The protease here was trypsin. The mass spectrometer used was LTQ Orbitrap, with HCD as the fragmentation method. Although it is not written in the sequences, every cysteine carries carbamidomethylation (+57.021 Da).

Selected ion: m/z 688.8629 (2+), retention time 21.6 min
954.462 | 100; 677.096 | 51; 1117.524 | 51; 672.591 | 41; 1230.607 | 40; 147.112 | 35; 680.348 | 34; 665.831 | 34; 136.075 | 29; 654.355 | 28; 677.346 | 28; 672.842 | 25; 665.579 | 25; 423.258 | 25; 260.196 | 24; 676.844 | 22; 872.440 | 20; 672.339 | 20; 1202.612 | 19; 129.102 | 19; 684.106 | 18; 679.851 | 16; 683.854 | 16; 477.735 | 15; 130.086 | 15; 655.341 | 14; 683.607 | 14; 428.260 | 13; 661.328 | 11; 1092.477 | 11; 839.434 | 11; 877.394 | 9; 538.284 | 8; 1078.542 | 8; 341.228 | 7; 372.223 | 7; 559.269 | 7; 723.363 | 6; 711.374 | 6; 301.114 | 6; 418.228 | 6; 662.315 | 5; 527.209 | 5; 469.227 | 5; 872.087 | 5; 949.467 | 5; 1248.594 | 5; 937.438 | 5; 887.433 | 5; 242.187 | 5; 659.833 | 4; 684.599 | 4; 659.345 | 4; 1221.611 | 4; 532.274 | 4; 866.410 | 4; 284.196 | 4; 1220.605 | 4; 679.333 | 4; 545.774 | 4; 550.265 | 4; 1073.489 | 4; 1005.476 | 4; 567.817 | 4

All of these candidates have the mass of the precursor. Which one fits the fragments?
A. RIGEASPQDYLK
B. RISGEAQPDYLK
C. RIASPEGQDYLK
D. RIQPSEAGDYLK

C. b and y ion matches: 12 for A, 11 for B, 17 for C and 12 for D.

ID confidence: almost certain, 99%
Fragment annotation: 954.462 [b(9)]; 1117.524 [b(10)]; 1230.607 [b(11)]; 147.112 [y(1)]; 680.348 [prec-NH3++]; 136.075 [imm. Y]; 654.355 [b(6)]; 423.258 [y(3)]; 260.196 [y(2)]; 1202.612 [y(11)-H2O]; 129.102 [y(1)-H2O]; 679.851 [prec-H2O++]; 477.735 [b(9)++]; 130.086 [y(1)-NH3]; 428.260 [b(4)]; 839.434 [b(8)]; 538.284 [y(4)]; 341.228 [b(3)]; 559.269 [b(10)++]; 723.363 [y(6)]; 711.374 [b(7)]; 301.114 [internal GQD]; 527.209 [internal PEGQD]; 949.467 [y(8)]; 937.438 [b(9)-NH3]; 242.187 [y(2)-H2O]; 1221.611 [y(11) 13C]; 1220.605 [y(11)]; 550.265 [b(10)-H2O++]